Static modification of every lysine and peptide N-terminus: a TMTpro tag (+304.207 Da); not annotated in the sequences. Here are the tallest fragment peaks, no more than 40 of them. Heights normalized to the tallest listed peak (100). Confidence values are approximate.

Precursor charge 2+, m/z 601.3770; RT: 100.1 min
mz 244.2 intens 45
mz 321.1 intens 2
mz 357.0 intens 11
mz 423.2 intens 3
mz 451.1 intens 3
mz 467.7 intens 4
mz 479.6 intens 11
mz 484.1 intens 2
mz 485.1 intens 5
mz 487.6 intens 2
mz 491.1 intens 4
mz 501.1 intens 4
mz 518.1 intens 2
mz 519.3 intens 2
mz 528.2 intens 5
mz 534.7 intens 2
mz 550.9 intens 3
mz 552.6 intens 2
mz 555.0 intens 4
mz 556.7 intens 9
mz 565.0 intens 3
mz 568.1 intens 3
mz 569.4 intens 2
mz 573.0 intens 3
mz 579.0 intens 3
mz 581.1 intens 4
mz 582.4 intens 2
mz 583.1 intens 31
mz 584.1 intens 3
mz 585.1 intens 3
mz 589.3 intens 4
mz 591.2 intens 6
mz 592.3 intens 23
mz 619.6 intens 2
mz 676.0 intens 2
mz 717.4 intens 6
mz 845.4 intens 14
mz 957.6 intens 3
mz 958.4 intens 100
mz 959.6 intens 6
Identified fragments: 244.2: y2 +PQ | 357.0: y3 +L | 485.1: y4 +Q | 491.1: b2 +SV | 717.4: b4 +LL | 845.4: b5 +Q | 958.4: b6 +L | 592.3: prec-H2O^2+ | 959.6: b6 M+1
Candidate peptides:
1. SVLLQLPQ, 0.95
PTMs: only the fixed ones; Calculated monoisotopic mass: 1200.7403 Da; Precursor error: -0.7 ppm; Matched intensity: 62%; Cleavages seen: 4 of 7; Specificity: one end was not made by the enzyme; Stretches of unproven order: S1-V2, P7-Q8

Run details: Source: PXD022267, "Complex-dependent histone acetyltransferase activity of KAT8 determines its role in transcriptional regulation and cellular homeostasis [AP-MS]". Organism(s): Homo sapiens. The sample: strain: THP-1; material: cells, anti-FLAG immunoprecipitate; treatment: anti-FLAG pull-down; mixed bait: parental, FLAG-KANSL2, FLAG-KANSL3, FLAG-KAT8. Cleaved with trypsin. Precursors were fragmented using CID; instrument: Orbitrap Fusion Lumos. Fragment masses are of low resolution, good to about 0.5 m/z.